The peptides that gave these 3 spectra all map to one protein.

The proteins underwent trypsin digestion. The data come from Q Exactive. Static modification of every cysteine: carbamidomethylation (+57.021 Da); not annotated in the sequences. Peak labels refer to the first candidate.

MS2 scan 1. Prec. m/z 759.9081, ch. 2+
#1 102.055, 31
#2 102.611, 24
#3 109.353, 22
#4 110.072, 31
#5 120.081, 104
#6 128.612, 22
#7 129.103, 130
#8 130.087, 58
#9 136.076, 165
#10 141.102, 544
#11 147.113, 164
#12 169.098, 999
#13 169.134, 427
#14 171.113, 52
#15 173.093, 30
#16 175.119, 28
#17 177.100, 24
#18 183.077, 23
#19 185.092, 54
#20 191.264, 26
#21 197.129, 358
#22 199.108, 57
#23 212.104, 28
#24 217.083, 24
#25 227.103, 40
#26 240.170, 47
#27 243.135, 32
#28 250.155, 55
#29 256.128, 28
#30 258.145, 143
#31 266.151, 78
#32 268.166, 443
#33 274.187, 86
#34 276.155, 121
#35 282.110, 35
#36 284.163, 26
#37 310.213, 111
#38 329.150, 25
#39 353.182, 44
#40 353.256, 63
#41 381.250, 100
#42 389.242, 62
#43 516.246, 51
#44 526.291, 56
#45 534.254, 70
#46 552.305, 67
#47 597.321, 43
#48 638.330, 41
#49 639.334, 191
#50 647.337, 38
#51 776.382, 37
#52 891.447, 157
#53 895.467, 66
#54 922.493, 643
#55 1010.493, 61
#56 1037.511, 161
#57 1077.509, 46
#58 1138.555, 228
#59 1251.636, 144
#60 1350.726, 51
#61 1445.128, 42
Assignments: {"Imm-E": 102.055, "y1-H2O": 129.103, "y1-NH3": 130.087, "Imm-Y": 136.076, "a2": 141.102, "y1": 147.113, "b2": 169.098, "int. PV-CO": 169.134, "int. PS": 185.092, "int. PV": 197.129, "int. TD": 217.083, "a3": 240.170, "int. LE": 243.135, "b3-H2O": 250.155, "y2-H2O": 258.145, "int. PSV-H2O": 266.151, "b3": 268.166, "y2": 276.155, "int. PSV": 284.163, "int. PVL": 310.213, "a4": 353.256, "b4": 381.250, "y3": 389.242, "int. PVLTD": 526.291, "int. PSVSY": 534.254, "y4": 552.305, "b6": 597.321, "y5": 639.334, "int. PSVSYL": 647.337, "y8": 922.493, "y9": 1037.511, "y10": 1138.555, "y11": 1251.636, "y12": 1350.726}
Candidates, best first:
  APVLTDPSVSYLEK - very strong, 99%

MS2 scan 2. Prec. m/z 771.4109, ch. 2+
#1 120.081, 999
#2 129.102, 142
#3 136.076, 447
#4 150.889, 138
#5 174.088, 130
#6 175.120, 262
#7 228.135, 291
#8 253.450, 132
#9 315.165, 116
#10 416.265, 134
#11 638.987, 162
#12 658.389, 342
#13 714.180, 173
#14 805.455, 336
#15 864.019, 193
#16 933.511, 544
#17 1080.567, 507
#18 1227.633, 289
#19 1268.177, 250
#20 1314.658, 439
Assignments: {"Imm-F": 120.081, "y1": 175.120, "b2": 228.135, "b3": 315.165, "y4": 416.265, "y6": 658.389, "y7": 805.455, "y8": 933.511, "y9": 1080.567, "y10": 1227.633}
Candidates, best first:
  INSFFQFLEGIAR - very strong, 99%

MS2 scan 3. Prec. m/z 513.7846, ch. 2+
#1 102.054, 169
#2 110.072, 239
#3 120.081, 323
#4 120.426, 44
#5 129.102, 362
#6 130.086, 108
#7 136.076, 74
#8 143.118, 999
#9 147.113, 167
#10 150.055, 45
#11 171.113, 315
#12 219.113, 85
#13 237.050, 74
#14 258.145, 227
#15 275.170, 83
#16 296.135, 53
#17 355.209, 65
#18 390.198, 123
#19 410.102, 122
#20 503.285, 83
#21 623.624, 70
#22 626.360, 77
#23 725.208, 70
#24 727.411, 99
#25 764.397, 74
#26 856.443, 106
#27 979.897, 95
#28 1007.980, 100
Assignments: {"Imm-E": 102.054, "Imm-H": 110.072, "y1-H2O": 129.102, "y1-NH3": 130.086, "a2": 143.118, "y1": 147.113, "b2": 171.113, "int. ASH": 296.135, "y3": 355.209, "y6": 626.360, "y7": 727.411, "y8": 856.443}
Candidates, best first:
  GIETIASHAK - very strong, 99%

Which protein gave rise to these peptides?
Methyl-accepting chemotaxis protein (TPE_1794, S6A0N4, Treponema pedis).

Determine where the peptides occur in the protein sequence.
INSFFQFLEGIAR (85-97), APVLTDPSVSYLEK (98-111), GIETIASHAK (278-287).

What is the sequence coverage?
They cover 5% of the protein, 37 of its 722 residues.